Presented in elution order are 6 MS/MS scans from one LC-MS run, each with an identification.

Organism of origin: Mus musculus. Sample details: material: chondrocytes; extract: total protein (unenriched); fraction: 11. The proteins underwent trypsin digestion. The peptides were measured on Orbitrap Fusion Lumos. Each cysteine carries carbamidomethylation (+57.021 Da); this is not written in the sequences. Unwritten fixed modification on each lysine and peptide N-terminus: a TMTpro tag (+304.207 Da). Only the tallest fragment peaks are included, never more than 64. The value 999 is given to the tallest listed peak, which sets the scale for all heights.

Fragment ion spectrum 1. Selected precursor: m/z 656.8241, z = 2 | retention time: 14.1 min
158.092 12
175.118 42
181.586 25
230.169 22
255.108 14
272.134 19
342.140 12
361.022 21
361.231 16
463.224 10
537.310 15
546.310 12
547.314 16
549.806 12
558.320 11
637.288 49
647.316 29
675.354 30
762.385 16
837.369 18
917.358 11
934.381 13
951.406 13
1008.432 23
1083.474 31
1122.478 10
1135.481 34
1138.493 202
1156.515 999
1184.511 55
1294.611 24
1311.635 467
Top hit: GNAESSSSNR (prob. 90%)
Monoisotopic mass: 1311.6340 Da | Explained intensity: 8% | Protein match: SPARC-related modular calcium-binding protein 2 (Smoc2, Q8CD91)
Matched peaks: 637.29 is y6 | 175.12 is y1 | 272.13 is y2-17 | 837.37 is y8 | 547.31 is b3 | 934.38 is y9-17 | 951.41 is y9 | 158.09 is y1-17 | 463.22 is y4

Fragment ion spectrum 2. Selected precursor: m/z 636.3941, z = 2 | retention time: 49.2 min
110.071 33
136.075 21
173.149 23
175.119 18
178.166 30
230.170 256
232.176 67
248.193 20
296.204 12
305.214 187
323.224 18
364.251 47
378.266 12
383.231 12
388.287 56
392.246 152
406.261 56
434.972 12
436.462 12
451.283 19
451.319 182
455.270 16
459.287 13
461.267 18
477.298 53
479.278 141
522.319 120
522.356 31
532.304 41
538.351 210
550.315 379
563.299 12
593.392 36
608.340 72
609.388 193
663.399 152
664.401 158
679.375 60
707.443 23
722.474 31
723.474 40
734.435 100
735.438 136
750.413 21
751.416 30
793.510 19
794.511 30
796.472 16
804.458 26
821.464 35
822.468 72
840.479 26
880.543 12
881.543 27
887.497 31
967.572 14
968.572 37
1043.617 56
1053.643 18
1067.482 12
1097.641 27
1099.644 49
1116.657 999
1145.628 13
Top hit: SSALASK (prob. 99%)
Monoisotopic mass: 1270.7742 Da | Explained intensity: 42%
Matched peaks: 550.32 is b3 | 538.35 is y2 | 609.39 is y3 | 305.21 is whole tag | 451.32 is y1 | 392.25 is b1 | 663.40 is b4 | 479.28 is b2 | 522.32 is a3 | 734.44 is b5 | 364.25 is a1 | 532.30 is b3-18 | 821.46 is b6 | 722.47 is y4 | 793.51 is y5 | 451.28 is a2 | 461.27 is b2-18 | 880.54 is y6
Likely co-fragmented peptide: TAMAAAK (2+, m/z 636.38): 477.30 is b2 | 522.36 is y2 | 593.39 is y3 | 608.34 is b3 | 679.38 is b4 | 750.41 is b5

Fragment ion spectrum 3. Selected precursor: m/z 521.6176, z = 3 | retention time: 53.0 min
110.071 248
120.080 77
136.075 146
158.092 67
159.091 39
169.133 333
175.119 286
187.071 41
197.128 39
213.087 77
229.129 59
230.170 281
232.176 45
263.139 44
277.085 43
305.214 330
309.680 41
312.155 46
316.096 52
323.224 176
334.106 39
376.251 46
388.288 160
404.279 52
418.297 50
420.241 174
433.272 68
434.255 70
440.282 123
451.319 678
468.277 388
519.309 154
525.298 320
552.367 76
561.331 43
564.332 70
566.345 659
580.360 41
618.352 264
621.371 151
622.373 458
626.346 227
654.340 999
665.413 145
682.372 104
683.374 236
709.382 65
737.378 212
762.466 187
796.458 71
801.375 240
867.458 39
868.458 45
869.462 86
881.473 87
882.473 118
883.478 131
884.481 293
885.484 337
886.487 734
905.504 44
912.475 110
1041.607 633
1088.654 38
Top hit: YGEM(ox)PVDK (prob. 99%)
Monoisotopic mass: 1561.8307 Da | Explained intensity: 41% | Protein match: Scaffold protein ILK (Ilk, O55222)
Matched peaks: 654.34 is b3 | 451.32 is y1 | 566.35 is y2 | 468.28 is b1 | 305.21 is whole tag | 525.30 is b2 | 801.38 is b4 | 626.35 is a3 | 737.38 is b4-64 | 762.47 is y4 | 136.08 is immonium Y | 665.41 is y3 | 440.28 is a1 | 316.10 is int. GEM(ox)-18 | 312.16 is int. PVD | 334.11 is int. GEM(ox)

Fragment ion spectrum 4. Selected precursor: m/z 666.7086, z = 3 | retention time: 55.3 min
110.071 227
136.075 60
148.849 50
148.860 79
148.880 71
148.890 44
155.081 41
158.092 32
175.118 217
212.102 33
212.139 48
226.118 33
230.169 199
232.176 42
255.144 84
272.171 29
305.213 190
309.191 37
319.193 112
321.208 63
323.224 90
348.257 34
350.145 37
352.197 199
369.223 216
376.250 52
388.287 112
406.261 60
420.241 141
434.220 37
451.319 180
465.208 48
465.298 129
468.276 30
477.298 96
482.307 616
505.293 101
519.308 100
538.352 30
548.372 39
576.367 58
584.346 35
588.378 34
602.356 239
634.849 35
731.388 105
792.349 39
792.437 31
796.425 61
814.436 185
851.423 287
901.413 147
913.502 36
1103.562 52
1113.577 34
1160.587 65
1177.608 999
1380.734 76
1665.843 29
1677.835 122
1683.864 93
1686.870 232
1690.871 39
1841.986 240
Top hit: AEISSIQENKDR (prob. 90%)
Monoisotopic mass: 1997.1039 Da | Explained intensity: 11% | Protein match: Ankycorbin (Rai14, Q9EP71)
Matched peaks: 175.12 is y1 | 305.21 is whole tag | 505.29 is b2 | 477.30 is a2 | 1380.73 is y9 | 376.25 is b1 | 348.26 is a1 | 158.09 is y1-17 | 792.44 is b5

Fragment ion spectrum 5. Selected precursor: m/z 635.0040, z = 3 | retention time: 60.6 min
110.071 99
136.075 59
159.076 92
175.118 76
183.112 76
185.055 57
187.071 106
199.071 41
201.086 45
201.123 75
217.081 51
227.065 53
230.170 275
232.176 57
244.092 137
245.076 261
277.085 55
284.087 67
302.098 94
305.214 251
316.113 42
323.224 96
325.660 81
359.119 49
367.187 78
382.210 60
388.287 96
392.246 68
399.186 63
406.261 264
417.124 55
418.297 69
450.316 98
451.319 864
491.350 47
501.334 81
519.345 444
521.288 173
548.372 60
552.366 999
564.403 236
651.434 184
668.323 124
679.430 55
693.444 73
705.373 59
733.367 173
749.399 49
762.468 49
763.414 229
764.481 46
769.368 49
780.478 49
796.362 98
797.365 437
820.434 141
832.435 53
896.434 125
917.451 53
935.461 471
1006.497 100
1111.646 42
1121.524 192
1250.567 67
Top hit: SEM(ox)EVQDAELK (prob. 99%)
Monoisotopic mass: 1901.9901 Da | Explained intensity: 30% | Protein match: Proliferation-associated protein 2G4 (Pa2g4, P50580)
Matched peaks: 451.32 is y1 | 797.37 is b4 | 305.21 is whole tag | 564.40 is y2 | 521.29 is b2 | 733.37 is b4-64 | 896.43 is b5 | 668.32 is b3 | 693.44 is y3 | 392.25 is b1 | 832.44 is b5-64 | 769.37 is a4 | 764.48 is y4 | 316.11 is int. DAE

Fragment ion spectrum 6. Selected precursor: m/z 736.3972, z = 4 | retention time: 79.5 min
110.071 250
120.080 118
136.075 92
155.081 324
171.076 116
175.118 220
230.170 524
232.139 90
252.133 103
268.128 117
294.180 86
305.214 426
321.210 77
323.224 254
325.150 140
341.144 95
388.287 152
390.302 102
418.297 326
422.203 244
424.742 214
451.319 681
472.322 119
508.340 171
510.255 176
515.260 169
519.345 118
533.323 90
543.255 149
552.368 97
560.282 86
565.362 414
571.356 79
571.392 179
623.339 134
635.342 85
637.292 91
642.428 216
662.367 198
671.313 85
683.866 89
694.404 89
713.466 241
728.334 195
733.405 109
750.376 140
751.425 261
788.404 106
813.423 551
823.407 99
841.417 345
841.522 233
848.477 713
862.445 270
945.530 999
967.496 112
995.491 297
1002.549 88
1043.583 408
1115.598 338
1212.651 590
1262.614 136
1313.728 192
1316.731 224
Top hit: IDEAEPLNDEELEEKEK (prob. 90%)
Monoisotopic mass: 2941.5590 Da | Explained intensity: 16% | Protein match: SWI/SNF-related matrix-associated actin-dependent regulator of chromatin subfamily A member 5 (Smarca5, Q91ZW3)
Matched peaks: 451.32 is y1 | 305.21 is whole tag | 418.30 is b1 | 862.45 is b5 | 662.37 is b3 | 733.41 is b4 | 390.30 is a1 | 533.32 is b2 | 571.36 is y4^2+